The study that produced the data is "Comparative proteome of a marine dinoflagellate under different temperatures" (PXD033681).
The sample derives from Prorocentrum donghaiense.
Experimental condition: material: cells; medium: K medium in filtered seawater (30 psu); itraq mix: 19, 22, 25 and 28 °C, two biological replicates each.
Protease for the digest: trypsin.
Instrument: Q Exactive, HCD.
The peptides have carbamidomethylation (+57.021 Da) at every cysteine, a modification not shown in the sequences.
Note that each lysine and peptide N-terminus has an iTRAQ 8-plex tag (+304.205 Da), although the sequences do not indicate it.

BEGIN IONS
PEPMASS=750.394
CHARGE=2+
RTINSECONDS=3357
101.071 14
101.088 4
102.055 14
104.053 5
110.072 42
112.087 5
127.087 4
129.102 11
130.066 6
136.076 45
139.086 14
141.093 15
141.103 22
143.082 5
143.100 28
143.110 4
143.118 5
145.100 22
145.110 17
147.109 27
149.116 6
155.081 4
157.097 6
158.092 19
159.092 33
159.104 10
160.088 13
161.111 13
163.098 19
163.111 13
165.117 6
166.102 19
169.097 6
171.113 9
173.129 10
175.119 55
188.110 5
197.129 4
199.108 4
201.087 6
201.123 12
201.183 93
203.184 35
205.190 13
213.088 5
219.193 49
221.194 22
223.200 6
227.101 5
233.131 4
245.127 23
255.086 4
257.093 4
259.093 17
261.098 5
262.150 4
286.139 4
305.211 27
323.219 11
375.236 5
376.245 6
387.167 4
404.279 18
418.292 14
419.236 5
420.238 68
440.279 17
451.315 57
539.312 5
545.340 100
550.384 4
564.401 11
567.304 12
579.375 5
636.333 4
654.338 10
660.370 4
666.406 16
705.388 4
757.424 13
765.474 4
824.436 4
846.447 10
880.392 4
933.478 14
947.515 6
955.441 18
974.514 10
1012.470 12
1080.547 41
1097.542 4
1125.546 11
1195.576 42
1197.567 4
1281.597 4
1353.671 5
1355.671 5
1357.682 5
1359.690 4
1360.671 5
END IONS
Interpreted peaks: 175.119 y1 +R | 262.150 y2 +S | 375.236 y3 +L | 545.340 y5 +GL | 660.370 y6 +D | 846.447 y7 +W | 933.478 y8 +S | 1080.547 y9 +F | 420.238 b1 +D | 567.304 b2 +F | 654.338 b3 +S | 955.441 b5 +WD | 1012.470 b6 +G | 1125.546 b7 +L | 158.092 y1-NH3 | 245.127 y2-NH3 | 636.333 b3-H2O | 539.312 a2 | 286.139 DGL internal | 112.087 immonium R-NH3 | 159.092 immonium W | 305.211 whole tag
ID: DFSWDGLLSR, probability 99%
Modifications: only the fixed ones
Molecular formula: C61[13C]7H102N17[15N]O20
Calculated monoisotopic mass: 1498.7723 Da
Cleavages seen: 9 of 9
Source protein: cGMP-dependent protein kinase (PCOR1329_LOCUS21777, A0ABN9RLA3)
Observed mass: 1498.773 Da
Stretches of unproven order: none